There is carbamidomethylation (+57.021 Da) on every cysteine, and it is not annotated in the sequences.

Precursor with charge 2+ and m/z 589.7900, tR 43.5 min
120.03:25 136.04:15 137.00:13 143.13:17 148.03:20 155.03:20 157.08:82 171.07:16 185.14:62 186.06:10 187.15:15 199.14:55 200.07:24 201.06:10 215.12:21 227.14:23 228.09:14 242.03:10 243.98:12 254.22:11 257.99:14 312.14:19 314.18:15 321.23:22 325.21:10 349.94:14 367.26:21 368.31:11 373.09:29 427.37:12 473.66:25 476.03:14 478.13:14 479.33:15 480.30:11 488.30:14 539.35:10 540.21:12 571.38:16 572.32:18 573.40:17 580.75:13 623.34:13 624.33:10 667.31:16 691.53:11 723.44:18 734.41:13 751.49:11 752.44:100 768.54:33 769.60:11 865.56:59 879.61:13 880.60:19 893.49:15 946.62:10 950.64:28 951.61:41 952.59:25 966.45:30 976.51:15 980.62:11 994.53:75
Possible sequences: {"AIEIYTDMGR[+10.0083]": 0.99}
Modifications: a heavy SILAC label on R10; Mass error: -1.9 ppm; Explained intensity: 39%; Cleavages seen: 6 of 9; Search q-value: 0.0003
Fragment matches:
136.04	immonium Y
157.08	a2
185.14	y1 or b2
242.03	y2
314.18	b3
373.09	y3
427.37	b4
488.30	y4
572.32	b5-H2O or y5-NH3
580.75	p-H2O²⁺
691.53	b6
734.41	y6-H2O
752.44	y6
865.56	y7
976.51	b9-H2O or y8-H2O
994.53	y8

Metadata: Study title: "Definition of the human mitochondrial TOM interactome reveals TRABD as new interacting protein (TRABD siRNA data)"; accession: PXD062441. Species sampled: Homo sapiens. The sample: strain: HEK293 Flp-In T-REx; material: whole cell lysate; medium: SILAC DMEM high glucose with 10% dialyzed FBS; time: 72 h after siRNA transfection; silac mix: TRABD siRNA versus non-targeting siRNA. Digestion: trypsin. For these measurements the instrument was Orbitrap Ascend and fragmentation was done by HCD. Fragment masses are of low resolution, good to about 0.5 m/z.